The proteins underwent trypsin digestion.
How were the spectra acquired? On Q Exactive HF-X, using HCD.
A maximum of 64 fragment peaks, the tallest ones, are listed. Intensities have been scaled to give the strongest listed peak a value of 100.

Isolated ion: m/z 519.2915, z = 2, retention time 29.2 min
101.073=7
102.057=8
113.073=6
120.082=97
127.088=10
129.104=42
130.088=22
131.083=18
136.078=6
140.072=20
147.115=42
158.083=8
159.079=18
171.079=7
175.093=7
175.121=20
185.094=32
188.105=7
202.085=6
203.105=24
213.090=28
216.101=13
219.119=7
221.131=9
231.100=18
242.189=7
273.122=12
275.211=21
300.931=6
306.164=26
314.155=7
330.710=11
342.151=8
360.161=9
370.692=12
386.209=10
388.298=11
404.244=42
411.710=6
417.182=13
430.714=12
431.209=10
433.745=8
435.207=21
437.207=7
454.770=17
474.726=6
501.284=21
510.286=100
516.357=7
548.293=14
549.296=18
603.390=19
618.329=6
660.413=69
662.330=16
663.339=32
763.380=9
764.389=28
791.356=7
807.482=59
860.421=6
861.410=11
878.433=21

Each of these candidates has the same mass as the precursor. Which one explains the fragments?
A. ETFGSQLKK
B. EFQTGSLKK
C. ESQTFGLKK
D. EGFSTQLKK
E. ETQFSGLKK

The peptide is ETFGSQLKK (A). Compare the matched b and y ions: 11 for A, 4 for B, 4 for C, 5 for D and 7 for E.

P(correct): 99%
What each peak is: 101.07 [immonium Q], 102.06 [a1], 120.08 [immonium F], 129.10 [y1-H2O], 130.09 [y1-NH3], 147.12 [y1], 188.11 [int SQ-CO], 203.11 [a2], 213.09 [b2-H2O], 216.10 [int SQ], 231.10 [b2], 242.19 [int LK], 273.12 [int GSQ], 275.21 [y2], 330.71 [y6++], 360.16 [b3-H2O], 386.21 [int GSQL], 388.30 [y3], 404.24 [y7++], 417.18 [b4-H2O], 454.77 [y8++], 510.29 [parent-H2O++], 516.36 [y4], 603.39 [y5], 660.41 [y6], 807.48 [y7]